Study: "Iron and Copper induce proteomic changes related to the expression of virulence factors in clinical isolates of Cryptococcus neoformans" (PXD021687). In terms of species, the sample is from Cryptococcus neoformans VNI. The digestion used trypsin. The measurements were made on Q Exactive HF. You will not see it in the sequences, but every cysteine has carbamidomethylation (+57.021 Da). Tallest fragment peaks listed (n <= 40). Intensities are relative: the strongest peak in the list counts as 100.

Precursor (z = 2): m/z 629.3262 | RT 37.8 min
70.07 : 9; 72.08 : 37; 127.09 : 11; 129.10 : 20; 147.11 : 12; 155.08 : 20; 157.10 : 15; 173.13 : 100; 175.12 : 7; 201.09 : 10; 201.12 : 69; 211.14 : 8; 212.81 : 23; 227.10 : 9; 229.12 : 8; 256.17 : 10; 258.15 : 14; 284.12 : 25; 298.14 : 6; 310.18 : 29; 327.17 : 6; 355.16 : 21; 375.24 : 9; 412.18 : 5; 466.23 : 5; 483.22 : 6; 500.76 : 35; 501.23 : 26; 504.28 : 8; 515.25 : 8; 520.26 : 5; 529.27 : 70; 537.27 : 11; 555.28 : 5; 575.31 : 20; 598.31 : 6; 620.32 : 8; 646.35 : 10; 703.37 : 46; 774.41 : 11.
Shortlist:
  TVGPEAGAAETVR - 99%
Mass error: +1.4 ppm
Protein match: Catalase (CNAG_05256, J9VJW0)
Position in protein: 99-111
Species: Cryptococcus neoformans
Neutral mass: 1256.638 Da
Termini: one end was not made by the enzyme
Order taken from the database: T1-V2, P4-E5, T11-V12
Peak labels:
70.07 : 9 "imm. P"; 72.08 : 37 "imm. V"; 127.09 : 11 "GP-CO internal"; 129.10 : 20 "VG-CO internal"; 147.11 : 12 "?"; 155.08 : 20 "GP internal"; 157.10 : 15 "VG internal"; 173.13 : 100 "a2"; 175.12 : 7 "y1"; 201.09 : 10 "EA internal"; 201.12 : 69 "b2"; 211.14 : 8 "?"; 212.81 : 23 "?"; 227.10 : 9 "PE internal"; 229.12 : 8 "?"; 256.17 : 10 "?"; 258.15 : 14 "b3"; 284.12 : 25 "GPE internal"; 298.14 : 6 "PEA internal"; 310.18 : 29 "?"; 327.17 : 6 "?"; 355.16 : 21 "GPEA internal"; 375.24 : 9 "y3"; 412.18 : 5 "?"; 466.23 : 5 "b5-H2O"; 483.22 : 6 "?"; 500.76 : 35 "y10 2+"; 501.23 : 26 "?"; 504.28 : 8 "y4"; 515.25 : 8 "?"; 520.26 : 5 "y11-H2O 2+"; 529.27 : 70 "y11 2+"; 537.27 : 11 "b6-H2O"; 555.28 : 5 "b6"; 575.31 : 20 "y5"; 598.31 : 6 "?"; 620.32 : 8 "precursor-H2O 2+"; 646.35 : 10 "y6"; 703.37 : 46 "y7"; 774.41 : 11 "y8".